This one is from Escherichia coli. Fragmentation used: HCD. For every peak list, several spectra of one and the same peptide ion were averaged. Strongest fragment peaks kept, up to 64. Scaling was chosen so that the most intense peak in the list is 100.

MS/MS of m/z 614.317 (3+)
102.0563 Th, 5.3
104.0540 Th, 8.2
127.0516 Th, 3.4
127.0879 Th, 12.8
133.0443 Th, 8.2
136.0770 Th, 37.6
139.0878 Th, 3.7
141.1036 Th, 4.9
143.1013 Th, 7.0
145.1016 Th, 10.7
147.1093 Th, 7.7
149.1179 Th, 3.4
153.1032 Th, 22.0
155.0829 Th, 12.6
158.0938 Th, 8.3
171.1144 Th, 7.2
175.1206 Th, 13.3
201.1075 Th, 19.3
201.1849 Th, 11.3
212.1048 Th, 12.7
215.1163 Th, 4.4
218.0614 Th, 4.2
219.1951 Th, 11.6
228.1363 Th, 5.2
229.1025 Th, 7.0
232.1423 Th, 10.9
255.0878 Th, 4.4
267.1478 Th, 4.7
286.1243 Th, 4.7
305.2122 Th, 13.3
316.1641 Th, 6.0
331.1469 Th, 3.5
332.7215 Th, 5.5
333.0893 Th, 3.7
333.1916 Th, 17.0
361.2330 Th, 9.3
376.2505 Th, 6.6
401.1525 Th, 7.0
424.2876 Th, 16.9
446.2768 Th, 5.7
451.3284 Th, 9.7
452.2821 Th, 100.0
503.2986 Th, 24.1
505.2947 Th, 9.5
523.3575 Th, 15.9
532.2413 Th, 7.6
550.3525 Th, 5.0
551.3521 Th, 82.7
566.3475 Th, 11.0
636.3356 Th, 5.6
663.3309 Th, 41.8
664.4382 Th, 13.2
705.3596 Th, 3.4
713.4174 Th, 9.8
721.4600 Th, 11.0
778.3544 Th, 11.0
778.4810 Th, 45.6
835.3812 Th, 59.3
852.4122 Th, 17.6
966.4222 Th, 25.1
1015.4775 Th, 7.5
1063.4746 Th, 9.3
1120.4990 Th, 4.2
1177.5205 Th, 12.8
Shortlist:
#1 (+304.21)-FVIGGPMGDC(+57.02)GLTGR [confident]
Chemical formula: C72[13C]7H129N22[15N]O23S2
Matched intensity: 74%
Backbone bonds with an ion: 14 of 14
Protein: S-adenosylmethionine synthase (metK, P0A817)
Residues whose order the peaks leave open: none
Fragment assignments: 104.0540: Imm-M, 127.0879: int GP-CO, 133.0443: Imm-C(cam), 155.0829: int GP, 158.0938: y1-NH3, 171.1144: int IG, 175.1206: y1, 201.1075: int PM-CO, 212.1048: int GGP, 215.1163: y2-NH3, 218.0614: int C(+57.02)G, 228.1363: int IGG, 229.1025: int PM, 232.1423: y2, 286.1243: int GPM, 305.2122: tag ion, 316.1641: y3-NH3, 331.1469: int C(+57.02)GL, 333.0893: int GDC(+57.02), 333.1916: y3, 401.1525: int PMGD, 424.2876: a1, 446.2768: y4, 452.2821: b1, 503.2986: y5, 523.3575: a2, 532.2413: y10^2, 551.3521: b2, 663.3309: y6, 664.4382: b3, 721.4600: b4, 778.3544: y7, 778.4810: b5, 835.3812: y8, 966.4222: y9, 1063.4746: y10, 1120.4990: y11, 1177.5205: y12